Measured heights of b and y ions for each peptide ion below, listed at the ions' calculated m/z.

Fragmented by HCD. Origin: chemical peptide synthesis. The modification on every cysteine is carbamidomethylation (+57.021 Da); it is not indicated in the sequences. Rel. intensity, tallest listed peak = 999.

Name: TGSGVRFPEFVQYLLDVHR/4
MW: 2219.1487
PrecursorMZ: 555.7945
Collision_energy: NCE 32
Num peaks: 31
159.076 215 b2
175.119 124 y1
206.127 39 y3(2+)
246.108 14 b3
263.640 18 y4(2+)
312.178 100 y2
320.182 87 y5(2+)
376.724 69 y6(2+)
411.246 331 y3
458.256 64 y7(2+)
466.235 64 b9(2+)
522.285 34 y8(2+)
526.273 647 y4
539.769 193 b10(2+)
558.299 38 b6
571.819 23 y9(2+)
589.304 127 b11(2+)
606.993 13 y14(3+)
639.357 999 y5
653.333 131 b12(2+)
705.368 58 b7
707.041 25 y18(3+)
734.865 48 b13(2+)
752.441 437 y6
915.505 478 y7
931.463 143 b9
1043.563 211 y8
1078.532 200 b10
1142.632 28 y9
1177.600 93 b11
1305.659 46 b12

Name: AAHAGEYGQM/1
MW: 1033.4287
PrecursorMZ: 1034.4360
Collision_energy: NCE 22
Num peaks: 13
278.117 43 y2
280.140 239 b3
351.178 426 b4
408.199 170 b5
498.202 61 y4
537.242 723 b6
684.266 129 y6
700.305 812 b7
755.303 370 y7
757.326 365 b8
885.385 999 b9
892.362 911 y8
963.399 52 y9

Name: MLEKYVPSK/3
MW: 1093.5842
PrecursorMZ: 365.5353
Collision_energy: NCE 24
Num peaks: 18
147.113 140 y1
166.102 140 y3(2+)
215.637 8 y4(2+)
234.145 248 y2
245.132 101 b2
331.198 999 y3
333.170 7 b5(2+)
361.216 104 y6(2+)
374.174 33 b3
425.737 97 y7(2+)
430.266 97 y4
482.279 485 y8(2+)
502.269 113 b4
593.329 167 y5
665.333 158 b5
721.424 156 y6
764.401 24 b6
850.467 54 y7

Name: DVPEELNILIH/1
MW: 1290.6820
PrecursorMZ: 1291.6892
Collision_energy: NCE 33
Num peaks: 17
156.077 999 y1
215.103 33 b2
269.161 537 y2
312.155 46 b3
382.245 518 y3
495.329 233 y4
570.241 394 b5
609.372 255 y5
683.325 455 b6
722.456 114 y6
797.368 500 b7
851.499 53 y7
910.452 926 b8
1023.536 341 b9
1077.594 264 y9
1136.620 98 b10
1176.662 91 y10

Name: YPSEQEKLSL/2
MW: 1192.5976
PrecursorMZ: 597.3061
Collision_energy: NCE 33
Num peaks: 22
132.102 178 y1
219.134 528 y2
261.123 257 b2
332.218 33 y3
348.155 70 b3
431.701 15 b7(2+)
460.313 186 y4
467.248 11 y8(2+)
477.198 65 b4
488.243 65 b8(2+)
515.774 999 y9(2+)
531.759 77 b9(2+)
589.356 112 y5
605.257 79 b5
717.414 124 y6
734.299 155 b6
846.457 128 y7
862.394 185 b7
933.489 416 y8
975.478 90 b8
1030.542 145 y9
1062.510 17 b9

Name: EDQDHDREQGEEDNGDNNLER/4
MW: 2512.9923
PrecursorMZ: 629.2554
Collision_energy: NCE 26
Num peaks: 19
175.119 364 y1
304.162 772 y2
323.169 179 y5(2+)
417.246 723 y3
466.215 53 y8(2+)
531.289 640 y4
577.229 68 b9(2+)
585.554 281 b15(3+)
645.331 711 y5
670.261 394 b11(2+)
699.925 172 b18(3+)
734.782 363 b12(2+)
760.358 322 y6
792.296 999 b13(2+)
817.380 313 y7
849.317 429 b14(2+)
877.828 315 b15(2+)
935.341 438 b16(2+)
992.363 80 b17(2+)

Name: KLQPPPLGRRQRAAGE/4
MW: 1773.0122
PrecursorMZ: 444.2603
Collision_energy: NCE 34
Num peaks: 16
148.060 120 y1
205.082 21 y2
242.186 47 b2
252.132 6 y5(2+)
370.245 86 b3
404.230 39 y11(3+)
436.581 354 y12(3+)
467.298 40 b4
468.932 999 y13(3+)
500.773 16 y9(2+)
511.618 65 y14(3+)
549.313 138 y15(3+)
557.315 26 y10(2+)
605.842 255 y11(2+)
654.368 535 y12(2+)
702.895 619 y13(2+)